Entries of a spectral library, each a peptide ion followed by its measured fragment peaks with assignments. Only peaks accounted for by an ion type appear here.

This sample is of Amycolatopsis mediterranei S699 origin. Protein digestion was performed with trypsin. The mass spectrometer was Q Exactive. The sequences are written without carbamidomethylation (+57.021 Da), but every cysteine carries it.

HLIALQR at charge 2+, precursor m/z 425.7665
(110.071, 100) [imm. H];
(600.382, 86) [y5];
(223.155, 65) [a2];
(251.150, 52) [b2];
(713.465, 36) [y6];
(86.097, 34) [imm. L/I];
(175.119, 26) [y1];
(487.298, 24) [y4];
(346.222, 11) [b3-H2O];
(286.152, 6) [y2-NH3];
(84.045, 5) [imm. Q-NH3];
(158.092, 5) [y1-NH3];
(364.231, 4) [b3];
(101.071, 4) [imm. Q];
(416.758, 4) [precursor-H2O++]
Probability: 99%